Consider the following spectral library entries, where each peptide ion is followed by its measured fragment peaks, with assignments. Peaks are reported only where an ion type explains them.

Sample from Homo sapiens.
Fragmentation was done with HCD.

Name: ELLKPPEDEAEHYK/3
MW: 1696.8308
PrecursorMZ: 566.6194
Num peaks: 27
110.072 8 immonium H
129.103 59 y1-H2O+
147.114 10 y1+
215.141 29 a2+
234.147 7 b4-NH3++
242.188 11 int. LK
243.136 8 b2+
310.179 9 y2+
324.161 11 y5++
439.185 12 int. PPED
447.239 8 y3+
559.243 9 y9++
560.621 13 p-H2O+++
560.957 17 p-H2O+++ isotope
563.359 13 b5-H2O+
576.281 9 y4+
598.768 9 y10-H2O++
599.270 10 y10-H2O++ isotope
607.774 100 y10++
647.320 16 y5+
671.823 21 y11++
728.365 9 y12++
776.367 8 y6+
891.392 16 y7+
904.484 9 b8-H2O+
1117.494 9 y9+
1214.546 9 y10+
Chance of being right: 99%